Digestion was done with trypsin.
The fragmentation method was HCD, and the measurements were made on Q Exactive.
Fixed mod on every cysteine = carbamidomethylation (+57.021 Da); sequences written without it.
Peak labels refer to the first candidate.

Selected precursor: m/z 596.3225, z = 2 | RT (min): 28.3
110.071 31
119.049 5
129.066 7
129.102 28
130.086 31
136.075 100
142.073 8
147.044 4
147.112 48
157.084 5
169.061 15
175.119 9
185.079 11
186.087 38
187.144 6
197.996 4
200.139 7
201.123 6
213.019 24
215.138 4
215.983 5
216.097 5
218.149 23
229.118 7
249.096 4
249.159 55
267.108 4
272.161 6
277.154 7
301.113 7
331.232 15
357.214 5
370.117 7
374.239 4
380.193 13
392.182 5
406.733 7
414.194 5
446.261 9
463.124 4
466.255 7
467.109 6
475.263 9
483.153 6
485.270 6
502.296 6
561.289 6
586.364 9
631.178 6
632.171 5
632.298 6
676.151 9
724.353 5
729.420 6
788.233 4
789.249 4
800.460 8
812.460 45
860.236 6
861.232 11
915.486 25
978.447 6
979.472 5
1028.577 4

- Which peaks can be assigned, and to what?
  - 147.112: y1
- 374.239: y3
- 502.296: y4
- 729.420: y6
- 800.460: y7
- 915.486: y8
- 1028.577: y9
- 277.154: b2
- 392.182: b3
- 129.102: y1-18
- 130.086: y1-17
- 357.214: y3-17
- 485.270: y4-17
- 249.159: a2
- 301.113: internal DAN
- 414.194: internal LDAN
- 136.075: immonium Y

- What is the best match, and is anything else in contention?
  YLDANLQQVK
Match confidence: 99%

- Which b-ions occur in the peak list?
  b2 and b3.

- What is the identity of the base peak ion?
  m/z 136.075 = immonium Y; the immonium ion of tyrosine.

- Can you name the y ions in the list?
  y1, y3, y4, y6, y7, y8 and y9.